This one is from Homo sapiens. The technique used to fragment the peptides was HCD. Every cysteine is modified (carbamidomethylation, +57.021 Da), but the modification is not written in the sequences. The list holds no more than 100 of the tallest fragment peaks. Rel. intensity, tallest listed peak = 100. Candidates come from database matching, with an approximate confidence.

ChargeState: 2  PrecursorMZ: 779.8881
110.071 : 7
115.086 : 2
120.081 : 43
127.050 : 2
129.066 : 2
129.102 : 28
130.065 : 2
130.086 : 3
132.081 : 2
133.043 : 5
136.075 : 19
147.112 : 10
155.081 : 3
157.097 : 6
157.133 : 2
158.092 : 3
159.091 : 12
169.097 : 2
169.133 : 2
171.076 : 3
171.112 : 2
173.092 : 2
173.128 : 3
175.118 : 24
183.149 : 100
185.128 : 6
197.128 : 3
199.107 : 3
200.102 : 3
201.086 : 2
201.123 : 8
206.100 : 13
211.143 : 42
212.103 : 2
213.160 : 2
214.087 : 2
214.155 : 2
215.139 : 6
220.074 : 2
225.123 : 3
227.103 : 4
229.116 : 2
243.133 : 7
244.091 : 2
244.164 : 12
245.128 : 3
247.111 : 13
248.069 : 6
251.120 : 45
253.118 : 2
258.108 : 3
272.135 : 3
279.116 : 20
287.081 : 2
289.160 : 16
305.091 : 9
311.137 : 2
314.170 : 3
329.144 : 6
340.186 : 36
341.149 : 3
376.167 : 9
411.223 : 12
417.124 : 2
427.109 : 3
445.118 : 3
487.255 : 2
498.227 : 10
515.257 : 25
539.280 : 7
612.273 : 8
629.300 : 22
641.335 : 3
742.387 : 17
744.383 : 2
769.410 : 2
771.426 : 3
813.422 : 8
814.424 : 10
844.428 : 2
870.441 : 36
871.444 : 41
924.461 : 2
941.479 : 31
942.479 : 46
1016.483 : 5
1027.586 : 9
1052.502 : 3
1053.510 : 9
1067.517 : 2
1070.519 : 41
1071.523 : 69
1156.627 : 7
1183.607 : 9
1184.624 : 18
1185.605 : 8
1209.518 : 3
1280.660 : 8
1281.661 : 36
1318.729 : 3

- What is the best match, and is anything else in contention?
  1. MFPIEAGAINPENR	near certain

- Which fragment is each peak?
  - immonium F, 120.081
- y1-NH3, 158.092
- y1, 175.118
- internal AGA, 200.102
- a2, 251.120
- internal EAG, 258.108
- y2-NH3, 272.135
- b2, 279.116
- y2, 289.160
- internal IEA, 314.170
- internal EAGA, 329.144
- internal PIE, 340.186
- b3, 376.167
- internal PIEA, 411.223
- internal FPIE, 487.255
- y4-NH3, 498.227
- y4, 515.257
- internal PIEAGA, 539.280
- y5-NH3, 612.273
- y5, 629.300
- y6, 742.387
- y7, 813.422
- y8, 870.441
- y9-NH3, 924.461
- y9, 941.479
- y10-H2O, 1052.502
- y10, 1070.519
- y11, 1183.607
- y12, 1280.660